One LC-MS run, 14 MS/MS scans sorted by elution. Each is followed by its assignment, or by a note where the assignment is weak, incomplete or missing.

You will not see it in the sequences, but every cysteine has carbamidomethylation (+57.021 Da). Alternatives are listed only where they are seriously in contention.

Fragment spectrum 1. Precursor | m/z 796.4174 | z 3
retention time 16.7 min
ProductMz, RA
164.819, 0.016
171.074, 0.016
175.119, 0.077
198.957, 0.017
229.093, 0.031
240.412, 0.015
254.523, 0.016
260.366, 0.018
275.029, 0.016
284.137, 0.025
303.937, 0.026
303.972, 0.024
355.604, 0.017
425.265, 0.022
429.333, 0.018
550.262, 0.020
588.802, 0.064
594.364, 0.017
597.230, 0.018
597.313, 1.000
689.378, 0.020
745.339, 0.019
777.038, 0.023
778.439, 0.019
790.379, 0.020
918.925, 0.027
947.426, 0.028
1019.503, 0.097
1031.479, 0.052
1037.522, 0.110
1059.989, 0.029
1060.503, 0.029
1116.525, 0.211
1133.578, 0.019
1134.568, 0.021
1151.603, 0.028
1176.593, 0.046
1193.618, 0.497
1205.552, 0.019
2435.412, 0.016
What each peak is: none
Sequence: unknown
Observed mass: 2386.230 Da

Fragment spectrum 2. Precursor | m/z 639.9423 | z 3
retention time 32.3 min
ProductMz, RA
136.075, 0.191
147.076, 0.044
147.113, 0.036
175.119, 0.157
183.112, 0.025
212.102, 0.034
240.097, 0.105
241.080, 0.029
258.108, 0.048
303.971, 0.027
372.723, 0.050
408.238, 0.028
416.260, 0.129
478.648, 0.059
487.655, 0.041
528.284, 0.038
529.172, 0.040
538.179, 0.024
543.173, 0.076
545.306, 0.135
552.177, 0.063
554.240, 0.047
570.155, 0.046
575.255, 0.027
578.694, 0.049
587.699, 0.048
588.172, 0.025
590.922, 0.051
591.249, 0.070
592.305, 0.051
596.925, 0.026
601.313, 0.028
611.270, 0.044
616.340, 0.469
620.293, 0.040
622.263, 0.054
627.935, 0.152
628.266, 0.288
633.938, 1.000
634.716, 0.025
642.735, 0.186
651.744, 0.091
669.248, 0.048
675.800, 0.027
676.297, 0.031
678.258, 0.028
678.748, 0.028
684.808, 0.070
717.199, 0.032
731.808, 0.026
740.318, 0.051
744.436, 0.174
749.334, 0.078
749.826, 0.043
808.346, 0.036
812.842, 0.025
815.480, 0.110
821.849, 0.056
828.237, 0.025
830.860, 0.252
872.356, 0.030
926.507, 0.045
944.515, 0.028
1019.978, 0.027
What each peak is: y1 +R = 175.12 | y3 +LQ = 416.26 | y4 +E = 545.31 | y5 +A = 616.34 | y6 +K = 744.44 | y6^2+ = 372.72 | y7 +A = 815.48 | y7^2+ = 408.24 | y8 +E = 944.52 | y10^2+ +EQ = 601.31 | y11^2+ +E[+37.9469] = 684.81 | y12^2+ +E = 749.33 | y13^2+ +Y = 830.86 | y13^3+ = 554.24 | y14^3+ +Q = 596.93 | b2 +EQ = 258.11 | b5 +YEE[+37.9469] = 717.20 | b10^2+ = 651.74 | b14^2+ = 872.36 | y4-NH3 = 528.28 | y8-H2O = 926.51 | y10-H2O^2+ = 592.31 | y11-H2O^2+ = 675.80 | y11-NH3^2+ = 676.30 | y12-H2O^2+ = 740.32 | y13-H2O^2+ = 821.85 | b2-H2O = 240.10 | b2-NH3 = 241.08 | b6-H2O = 828.24 | b10-H2O^2+ = 642.74 | b11-H2O^2+ = 678.26 | b11-NH3^2+ = 678.75 | precursor-H2O^3+ = 633.94 | Y immonium = 136.08
Sequence: EQYEEEQEAKAELQR with a calcium ion in place of two protons (+37.947 Da); the site is not settled - very likely
Observed mass: 1916.805 Da

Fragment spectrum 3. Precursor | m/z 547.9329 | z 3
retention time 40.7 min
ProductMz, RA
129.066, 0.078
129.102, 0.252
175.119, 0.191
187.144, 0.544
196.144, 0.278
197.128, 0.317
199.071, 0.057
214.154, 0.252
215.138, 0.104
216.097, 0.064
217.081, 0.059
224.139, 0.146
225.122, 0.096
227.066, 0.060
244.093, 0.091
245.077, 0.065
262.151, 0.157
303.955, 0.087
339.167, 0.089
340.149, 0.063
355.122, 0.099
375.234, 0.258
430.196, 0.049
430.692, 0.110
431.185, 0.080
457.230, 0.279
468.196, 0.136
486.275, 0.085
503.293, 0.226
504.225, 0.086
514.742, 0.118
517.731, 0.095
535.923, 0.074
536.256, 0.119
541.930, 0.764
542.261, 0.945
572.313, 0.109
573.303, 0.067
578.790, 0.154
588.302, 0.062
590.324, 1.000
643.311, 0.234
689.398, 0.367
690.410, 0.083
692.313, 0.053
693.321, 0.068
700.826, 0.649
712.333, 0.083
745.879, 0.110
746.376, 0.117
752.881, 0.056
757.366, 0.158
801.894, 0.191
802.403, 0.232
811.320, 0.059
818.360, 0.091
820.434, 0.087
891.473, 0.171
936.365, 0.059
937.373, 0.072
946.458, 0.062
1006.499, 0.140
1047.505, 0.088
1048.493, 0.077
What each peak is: y1 +R = 175.12 | y2 +S = 262.15 | y3 +L = 375.23 | y4 +Q = 503.29 | y5 +S = 590.32 | y6 +V = 689.40 | y7 +M = 820.43 | y8 +A = 891.47 | y9 +D = 1006.50 | y11^2+ +E[+21.9819]K = 643.31 | y12^2+ +D = 700.83 | y13^2+ +L = 757.37 | y5-H2O = 572.31 | y5-NH3 = 573.30 | y12-NH3^2+ = 692.31 | b2-H2O = 224.14 | b2-NH3 = 225.12 | b3-H2O = 339.17 | b3-NH3 = 340.15 | b8-NH3 = 936.37 | b8-H2O^2+ = 468.20 | b9-H2O^2+ = 517.73 | a2 = 214.15 | precursor-H2O^3+ = 541.93 | precursor-NH3^3+ = 542.26 | internal-SQ = 216.10
Sequence: QLDEKDAMVSQLSR, carrying a sodium ion in place of a proton (+21.982 Da) at an undetermined site - very likely
Observed mass: 1640.777 Da

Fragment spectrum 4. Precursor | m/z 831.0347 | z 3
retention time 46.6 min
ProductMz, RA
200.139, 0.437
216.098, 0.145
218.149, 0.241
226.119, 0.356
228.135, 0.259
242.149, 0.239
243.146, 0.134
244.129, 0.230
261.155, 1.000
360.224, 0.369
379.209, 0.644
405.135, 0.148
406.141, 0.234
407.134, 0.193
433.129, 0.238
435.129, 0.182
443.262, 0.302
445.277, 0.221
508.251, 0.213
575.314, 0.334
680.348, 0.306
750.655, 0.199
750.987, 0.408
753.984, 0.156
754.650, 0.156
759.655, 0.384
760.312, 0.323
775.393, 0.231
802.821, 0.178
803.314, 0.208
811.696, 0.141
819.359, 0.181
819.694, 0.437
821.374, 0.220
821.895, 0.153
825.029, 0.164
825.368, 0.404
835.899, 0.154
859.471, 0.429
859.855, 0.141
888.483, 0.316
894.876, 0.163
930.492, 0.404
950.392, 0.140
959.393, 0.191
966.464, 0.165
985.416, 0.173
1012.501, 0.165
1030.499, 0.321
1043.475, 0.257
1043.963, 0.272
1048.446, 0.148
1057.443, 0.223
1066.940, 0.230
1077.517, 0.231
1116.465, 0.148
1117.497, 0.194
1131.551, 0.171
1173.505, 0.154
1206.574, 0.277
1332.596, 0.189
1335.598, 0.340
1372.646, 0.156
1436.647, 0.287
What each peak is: y2 +NK = 261.16 | y3 +V = 360.22 | y5 +SQ = 575.31 | y7 +AE = 775.39 | y8 +I = 888.48 | y12^2+ = 680.35 | y19^3+ = 750.66 | b2 +IQ = 242.15 | b3 +H = 379.21 | b4 +E = 508.25 | y2-H2O = 243.15 | y2-NH3 = 244.13 | y15-H2O^2+ = 835.90 | y19-H2O^2+ = 1116.47 | b18-H2O^2+ = 1057.44 | precursor-H2O^3+ = 825.03 | y19^3+ 13C = 750.99 | precursor-H2O^3+ 13C = 825.37
Sequence: IQHELEEAEERADIAESQVNK with an iron(III) ion in place of three protons (+52.911 Da) (unlocalised) - long shot; LQHELEEAEERADIAESQVNK with an iron(III) ion in place of three protons (+52.911 Da) (unlocalised) - long shot
The I/L forms fit the peaks equally well.
Observed mass: 2490.082 Da

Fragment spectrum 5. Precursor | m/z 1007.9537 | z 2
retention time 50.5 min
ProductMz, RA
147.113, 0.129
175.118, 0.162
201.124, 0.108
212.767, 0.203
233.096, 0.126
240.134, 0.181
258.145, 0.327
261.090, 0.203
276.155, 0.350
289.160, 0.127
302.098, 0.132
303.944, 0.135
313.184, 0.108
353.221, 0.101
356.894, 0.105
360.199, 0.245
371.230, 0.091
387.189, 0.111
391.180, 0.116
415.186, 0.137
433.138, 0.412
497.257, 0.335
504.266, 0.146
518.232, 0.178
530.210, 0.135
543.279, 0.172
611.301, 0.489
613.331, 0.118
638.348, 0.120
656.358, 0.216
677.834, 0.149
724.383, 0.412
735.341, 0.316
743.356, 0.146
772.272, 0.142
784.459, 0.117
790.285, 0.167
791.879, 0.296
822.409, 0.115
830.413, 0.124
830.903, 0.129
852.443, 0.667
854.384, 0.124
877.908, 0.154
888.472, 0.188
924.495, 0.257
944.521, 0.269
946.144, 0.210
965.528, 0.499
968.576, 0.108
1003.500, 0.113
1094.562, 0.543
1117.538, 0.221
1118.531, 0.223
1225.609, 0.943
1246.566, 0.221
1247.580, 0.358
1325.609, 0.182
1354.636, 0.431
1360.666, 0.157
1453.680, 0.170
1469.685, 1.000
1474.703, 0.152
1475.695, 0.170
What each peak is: y1 +R = 175.12 | y2 +N = 289.16 | y3 +A = 360.20 | y4 +H = 497.26 | y5 +N = 611.30 | y6 +L = 724.38 | y7 +Q = 852.44 | y8 +I = 965.53 | y9 +E = 1094.56 | y10 +M = 1225.61 | y11 +E = 1354.64 | y11^2+ = 677.83 | y12 +N[+0.9840] = 1469.69 | y12^2+ = 735.34 | y13^2+ +L = 791.88 | y15^2+ +GD = 877.91 | b2 +ME = 261.09 | b4 +GD = 433.14 | b7 +LN[+0.9840]E = 790.29 | b7-H2O = 772.27 | a2 = 233.10 | internal-EGD = 302.10
Sequence: MEGDLN[+0.9840]EMEIQLNHANR - near certain
Modifications: deamidation on N6 | Theoretical neutral mass: 2013.8884 Da | Precursor error: +2.2 ppm | Share of listed intensity explained: 53% | Bond coverage: 14 of 16 | Observed mass: 2013.893 Da

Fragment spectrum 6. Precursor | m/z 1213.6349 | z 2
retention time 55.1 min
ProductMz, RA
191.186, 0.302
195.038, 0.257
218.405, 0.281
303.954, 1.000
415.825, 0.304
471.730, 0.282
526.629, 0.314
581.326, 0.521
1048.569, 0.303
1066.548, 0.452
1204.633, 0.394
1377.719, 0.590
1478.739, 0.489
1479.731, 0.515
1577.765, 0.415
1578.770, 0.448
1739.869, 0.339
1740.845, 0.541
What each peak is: y5 = 581.33 | y9 = 1066.55 | y12 +PVD = 1377.72 | y13 +T = 1478.74 | y15 +NF = 1739.87 | b9 = 1048.57 | precursor-NH3^2+ = 1204.63 | y13 13C = 1479.73
Sequence: TKIETLNFTPVDDRVDYVTAK via the M+1 peak - very likely
Modifications: none | Theoretical neutral mass: 2424.2537 Da | Share of listed intensity explained: 47% | Bond coverage: 5 of 20 | Observed mass: 2425.255 Da (M+1 peak)

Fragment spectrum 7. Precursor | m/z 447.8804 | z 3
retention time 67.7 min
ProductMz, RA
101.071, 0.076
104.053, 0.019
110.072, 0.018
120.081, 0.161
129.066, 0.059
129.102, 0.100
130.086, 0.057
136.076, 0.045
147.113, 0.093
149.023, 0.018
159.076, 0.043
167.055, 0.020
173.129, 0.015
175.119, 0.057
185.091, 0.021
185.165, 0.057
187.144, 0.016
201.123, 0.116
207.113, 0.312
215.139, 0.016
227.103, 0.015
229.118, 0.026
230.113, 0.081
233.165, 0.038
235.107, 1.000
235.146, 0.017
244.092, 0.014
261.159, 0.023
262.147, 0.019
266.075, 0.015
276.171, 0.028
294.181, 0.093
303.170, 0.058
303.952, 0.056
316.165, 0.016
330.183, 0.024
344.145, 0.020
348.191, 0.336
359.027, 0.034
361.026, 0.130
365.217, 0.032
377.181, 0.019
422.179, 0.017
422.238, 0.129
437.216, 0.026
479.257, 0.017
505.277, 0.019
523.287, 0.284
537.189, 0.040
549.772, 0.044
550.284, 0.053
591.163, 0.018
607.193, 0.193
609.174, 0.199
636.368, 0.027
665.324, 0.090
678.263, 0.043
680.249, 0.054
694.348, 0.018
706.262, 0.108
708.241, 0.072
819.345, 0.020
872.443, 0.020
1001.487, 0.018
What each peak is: y1 +K = 147.11 | y2 +F = 294.18 | y3 +A = 365.22 | y4 +G = 422.24 | y5 +T = 523.29 | y5^2+ = 262.15 | y6 +I = 636.37 | y8 +D[+21.9819]V = 872.44 | y9 +E = 1001.49 | y10^2+ +P = 549.77 | b2 +GA = 129.07 | b3 +D = 244.09 | b6 +PED[+21.9819] = 607.19 | b7 +V = 706.26 | b8 +I = 819.35 | y1-H2O = 129.10 | y1-NH3 = 130.09 | y2-H2O = 276.17 | y3-NH3 = 348.19 | y5-H2O = 505.28 | a2 = 101.07 | a7 = 678.26 | internal-TGA = 230.11 | internal-TGAF = 377.18 | F immonium = 120.08
Sequence: GADPEDVITGAFK with a sodium ion in place of a proton (+21.982 Da) (unlocalised) - very likely
Observed mass: 1340.619 Da

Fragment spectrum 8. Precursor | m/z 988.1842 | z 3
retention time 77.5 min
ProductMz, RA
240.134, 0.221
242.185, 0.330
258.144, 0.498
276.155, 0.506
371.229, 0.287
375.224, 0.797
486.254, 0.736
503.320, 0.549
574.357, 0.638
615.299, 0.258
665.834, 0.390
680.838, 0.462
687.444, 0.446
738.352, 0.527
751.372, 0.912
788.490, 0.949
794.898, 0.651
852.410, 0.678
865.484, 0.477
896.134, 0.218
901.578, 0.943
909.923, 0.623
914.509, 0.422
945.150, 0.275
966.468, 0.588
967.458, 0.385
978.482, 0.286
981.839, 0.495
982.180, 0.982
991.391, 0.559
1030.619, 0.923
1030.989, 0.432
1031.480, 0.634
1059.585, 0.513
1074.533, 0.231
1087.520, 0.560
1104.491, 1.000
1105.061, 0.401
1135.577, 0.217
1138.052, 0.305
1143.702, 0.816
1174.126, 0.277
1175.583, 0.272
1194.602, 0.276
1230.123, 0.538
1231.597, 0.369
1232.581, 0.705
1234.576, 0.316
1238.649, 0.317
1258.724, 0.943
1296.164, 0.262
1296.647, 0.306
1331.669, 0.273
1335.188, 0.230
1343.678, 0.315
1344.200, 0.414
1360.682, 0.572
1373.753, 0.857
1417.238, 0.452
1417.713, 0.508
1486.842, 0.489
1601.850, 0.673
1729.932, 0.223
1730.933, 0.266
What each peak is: none
Sequence: no peptide assigned
Observed mass: 2961.531 Da

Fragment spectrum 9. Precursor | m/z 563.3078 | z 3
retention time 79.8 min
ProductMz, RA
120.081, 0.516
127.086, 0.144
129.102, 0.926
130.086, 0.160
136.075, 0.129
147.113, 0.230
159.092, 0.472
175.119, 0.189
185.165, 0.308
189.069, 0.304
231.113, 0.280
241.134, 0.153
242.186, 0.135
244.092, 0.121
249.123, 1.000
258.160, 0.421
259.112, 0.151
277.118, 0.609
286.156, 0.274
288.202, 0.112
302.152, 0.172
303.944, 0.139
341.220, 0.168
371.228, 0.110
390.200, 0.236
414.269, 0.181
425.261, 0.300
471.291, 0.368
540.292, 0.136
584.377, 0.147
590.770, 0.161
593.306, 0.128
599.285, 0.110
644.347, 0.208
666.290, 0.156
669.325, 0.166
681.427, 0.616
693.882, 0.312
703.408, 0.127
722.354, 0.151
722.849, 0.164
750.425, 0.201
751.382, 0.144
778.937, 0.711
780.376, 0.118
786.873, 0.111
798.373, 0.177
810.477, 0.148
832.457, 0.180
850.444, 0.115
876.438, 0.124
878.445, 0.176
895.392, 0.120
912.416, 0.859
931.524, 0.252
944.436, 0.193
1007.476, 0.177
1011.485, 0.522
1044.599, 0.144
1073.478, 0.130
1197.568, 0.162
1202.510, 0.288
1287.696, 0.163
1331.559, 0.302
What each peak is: y1 +K = 147.11 | y4 +PGI = 414.27 | y5 +G = 471.29 | y6 +L = 584.38 | y7 +P = 681.43 | y7^2+ = 341.22 | y8 +E[+21.9819] = 832.46 | y9 +V = 931.52 | y10 +L = 1044.60 | y12 +DQ = 1287.70 | y12^2+ = 644.35 | y13^2+ +V = 693.88 | y14^2+ +L = 750.43 | y15^2+ +G = 778.94 | b2 +MG = 189.07 | b3 +L = 302.15 | b9 = 1007.48 | y1-H2O = 129.10 | y1-NH3 = 130.09 | y2-H2O = 242.19
Sequence: MGLVDQLVEPLGPGIK with a sodium ion in place of a proton (+21.982 Da); the site is not settled - very likely
Observed mass: 1686.902 Da

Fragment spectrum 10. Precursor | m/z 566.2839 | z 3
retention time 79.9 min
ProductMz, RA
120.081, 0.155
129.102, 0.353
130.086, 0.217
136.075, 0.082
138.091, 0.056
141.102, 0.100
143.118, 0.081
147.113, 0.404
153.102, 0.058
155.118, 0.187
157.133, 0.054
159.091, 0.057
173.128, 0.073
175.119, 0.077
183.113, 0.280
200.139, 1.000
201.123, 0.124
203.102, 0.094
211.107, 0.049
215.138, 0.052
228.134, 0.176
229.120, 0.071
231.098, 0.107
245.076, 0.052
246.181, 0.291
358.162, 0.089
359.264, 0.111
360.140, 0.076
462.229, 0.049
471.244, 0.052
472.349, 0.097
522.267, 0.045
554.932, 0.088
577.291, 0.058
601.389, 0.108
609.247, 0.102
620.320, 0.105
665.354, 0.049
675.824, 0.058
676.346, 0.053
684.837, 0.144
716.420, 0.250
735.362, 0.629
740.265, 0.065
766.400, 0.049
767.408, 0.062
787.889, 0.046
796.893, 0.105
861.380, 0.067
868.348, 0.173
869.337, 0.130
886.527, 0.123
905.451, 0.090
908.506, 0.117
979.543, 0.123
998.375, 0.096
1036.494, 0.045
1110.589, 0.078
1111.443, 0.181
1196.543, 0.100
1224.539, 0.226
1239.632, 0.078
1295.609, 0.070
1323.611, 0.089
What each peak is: none
Sequence: no peptide assigned
Observed mass: 1695.830 Da

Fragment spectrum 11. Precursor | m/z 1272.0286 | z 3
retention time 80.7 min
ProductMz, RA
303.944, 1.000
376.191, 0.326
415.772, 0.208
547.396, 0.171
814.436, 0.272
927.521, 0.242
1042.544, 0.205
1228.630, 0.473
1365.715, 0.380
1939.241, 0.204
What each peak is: y4 = 376.19 | y8 = 814.44 | y9 +L = 927.52 | y10 +D = 1042.54 | y11 +W = 1228.63
Sequence: VLDTPGPVLNLRPTDITKDSVTLHWDLPLIDGGSR via the M+3 peak - toss-up
Observed mass: 3813.064 Da (M+3 peak)

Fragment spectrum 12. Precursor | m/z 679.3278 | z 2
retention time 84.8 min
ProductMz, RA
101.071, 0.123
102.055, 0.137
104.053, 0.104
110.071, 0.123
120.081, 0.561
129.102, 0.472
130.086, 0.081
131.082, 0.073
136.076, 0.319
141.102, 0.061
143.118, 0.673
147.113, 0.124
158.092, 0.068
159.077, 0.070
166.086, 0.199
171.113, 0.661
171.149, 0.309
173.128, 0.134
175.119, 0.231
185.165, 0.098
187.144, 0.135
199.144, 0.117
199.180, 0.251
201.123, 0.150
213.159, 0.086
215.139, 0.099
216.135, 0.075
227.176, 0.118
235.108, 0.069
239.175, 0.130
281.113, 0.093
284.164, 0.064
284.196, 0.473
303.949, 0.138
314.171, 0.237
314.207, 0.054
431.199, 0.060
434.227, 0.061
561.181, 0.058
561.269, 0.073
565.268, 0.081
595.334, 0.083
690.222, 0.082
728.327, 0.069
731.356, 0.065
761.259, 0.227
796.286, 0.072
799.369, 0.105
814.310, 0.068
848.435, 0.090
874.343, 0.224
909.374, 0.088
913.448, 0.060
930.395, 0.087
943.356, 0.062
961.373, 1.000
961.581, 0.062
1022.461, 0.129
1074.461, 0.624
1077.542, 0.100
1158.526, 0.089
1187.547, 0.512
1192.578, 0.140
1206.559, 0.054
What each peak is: y1 +F = 166.09 | y2 +D = 281.11 | y4 +E[+21.9819]E = 561.18 | y5 +E = 690.22 | y6 +A = 761.26 | y7 +L = 874.34 | y8 +S = 961.37 | y9 +L = 1074.46 | y10 +L = 1187.55 | b2 +AV = 171.11 | b3 +L = 284.20 | b10 = 1077.54 | b11 +D = 1192.58 | y8-H2O = 943.36 | a2 = 143.12 | internal-LS-CO = 173.13 | internal-VL-CO = 185.17 | internal-LL-CO = 199.18 | internal-LS = 201.12 | internal-VL = 213.16 | internal-LL = 227.18 | internal-LAE = 314.17 | internal-LLS = 314.21 | E immonium = 102.06 | F immonium = 120.08
Sequence: AVLLSLAEEEDF with a sodium ion in place of a proton (+21.982 Da); the site is not settled - very likely
Observed mass: 1356.641 Da

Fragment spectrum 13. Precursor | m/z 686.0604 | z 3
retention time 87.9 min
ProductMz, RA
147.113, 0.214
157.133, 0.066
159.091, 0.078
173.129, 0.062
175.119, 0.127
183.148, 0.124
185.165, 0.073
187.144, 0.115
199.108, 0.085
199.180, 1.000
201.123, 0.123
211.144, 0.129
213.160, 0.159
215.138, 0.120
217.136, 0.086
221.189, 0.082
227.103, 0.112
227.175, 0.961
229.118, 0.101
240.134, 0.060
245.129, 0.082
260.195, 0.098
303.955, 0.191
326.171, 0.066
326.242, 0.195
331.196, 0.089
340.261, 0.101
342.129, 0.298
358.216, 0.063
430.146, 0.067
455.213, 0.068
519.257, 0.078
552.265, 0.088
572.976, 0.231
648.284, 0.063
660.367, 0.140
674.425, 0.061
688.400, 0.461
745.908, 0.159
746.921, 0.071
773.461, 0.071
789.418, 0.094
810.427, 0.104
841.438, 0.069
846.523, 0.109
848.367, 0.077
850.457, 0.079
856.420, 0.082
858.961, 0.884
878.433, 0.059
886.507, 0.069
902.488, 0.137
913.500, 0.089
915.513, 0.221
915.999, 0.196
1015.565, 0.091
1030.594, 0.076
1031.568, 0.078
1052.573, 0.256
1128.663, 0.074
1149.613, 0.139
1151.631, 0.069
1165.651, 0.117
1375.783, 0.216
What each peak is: none
Sequence: no peptide assigned
Observed mass: 2055.159 Da

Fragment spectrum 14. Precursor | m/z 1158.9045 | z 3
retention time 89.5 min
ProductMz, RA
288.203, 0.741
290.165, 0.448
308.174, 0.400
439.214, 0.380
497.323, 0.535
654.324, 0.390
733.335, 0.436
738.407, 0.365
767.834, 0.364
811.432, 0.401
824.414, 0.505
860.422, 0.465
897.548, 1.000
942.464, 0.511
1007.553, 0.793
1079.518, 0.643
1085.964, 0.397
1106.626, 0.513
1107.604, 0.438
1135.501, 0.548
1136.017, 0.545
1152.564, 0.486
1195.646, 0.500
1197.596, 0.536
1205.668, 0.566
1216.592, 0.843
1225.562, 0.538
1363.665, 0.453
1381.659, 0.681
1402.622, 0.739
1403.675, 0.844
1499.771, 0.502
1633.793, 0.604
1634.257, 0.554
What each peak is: y2 +IR = 288.20 | y9 = 1007.55 | y10 +V = 1106.63 | b3 +HAV = 308.17 | b4 +M = 439.21 | b14 = 1633.79 | b3-H2O = 290.17 | b21-NH3^2+ = 1225.56 | precursor-H2O^3+ = 1152.56
Sequence: HAVMGFFDCLRAEVEEYDVVVSTVSPTFIR via the M+1 peak - toss-up
Observed mass: 3473.692 Da (M+1 peak)

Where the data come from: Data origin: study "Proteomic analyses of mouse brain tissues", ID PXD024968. Sample from Mus musculus. The protein sample was treated with trypsin for digestion. Spectra were acquired by HCD fragmentation; the instrument was Q Exactive HF.